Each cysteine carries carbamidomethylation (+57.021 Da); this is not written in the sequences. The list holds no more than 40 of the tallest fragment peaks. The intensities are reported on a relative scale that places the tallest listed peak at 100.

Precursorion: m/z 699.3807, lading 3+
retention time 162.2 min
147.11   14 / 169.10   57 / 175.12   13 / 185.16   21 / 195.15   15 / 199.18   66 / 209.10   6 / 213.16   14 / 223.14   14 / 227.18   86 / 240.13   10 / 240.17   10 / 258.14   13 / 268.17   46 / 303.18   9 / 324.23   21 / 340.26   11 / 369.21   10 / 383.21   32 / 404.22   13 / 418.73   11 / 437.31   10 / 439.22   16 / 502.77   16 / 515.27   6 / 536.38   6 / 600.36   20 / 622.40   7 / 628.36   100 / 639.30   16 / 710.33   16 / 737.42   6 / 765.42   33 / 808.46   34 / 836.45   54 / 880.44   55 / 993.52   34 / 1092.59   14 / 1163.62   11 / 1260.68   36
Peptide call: RNPFLHAPAVLGLAAEYEK
How sure: 0.99
Modifications: none | Elemental formula: C97H150N26O26 | Precursor mass error: -0.6 ppm | Cleavages seen: 12 of 18 | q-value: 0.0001 | Protein: Albumin (LOC751979, A0A674HGM4) | Position in protein: 173-191 | Species: Taeniopygia guttata
Fragment annotation:
147.11 → y1
439.22 → y3
639.30 → y5
710.33 → y6
880.44 → y8
993.52 → y9
1092.59 → y10
1163.62 → y11
1260.68 → y12
515.27 → b4
628.36 → b5
765.42 → b6
383.21 → b6++
836.45 → b7
418.73 → b7++
502.77 → b9++
258.14 → y2-H2O
600.36 → a5
737.42 → a6
808.46 → a7
169.10 → internal AP
185.16 → internal VL-CO
209.10 → internal HA
213.16 → internal VL
240.13 → internal APA
268.17 → internal PAV

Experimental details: This one is from Taeniopygia guttata. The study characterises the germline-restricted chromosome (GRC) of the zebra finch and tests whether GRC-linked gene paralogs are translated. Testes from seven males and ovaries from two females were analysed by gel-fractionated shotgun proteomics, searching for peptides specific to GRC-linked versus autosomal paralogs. Conditions of this sample: run type: fraction series; extract: RIPA buffer protein extract, SDS-PAGE in-gel tryptic digest. Proteolysis: trypsin. Fragment spectra were generated by HCD and measured on Q Exactive.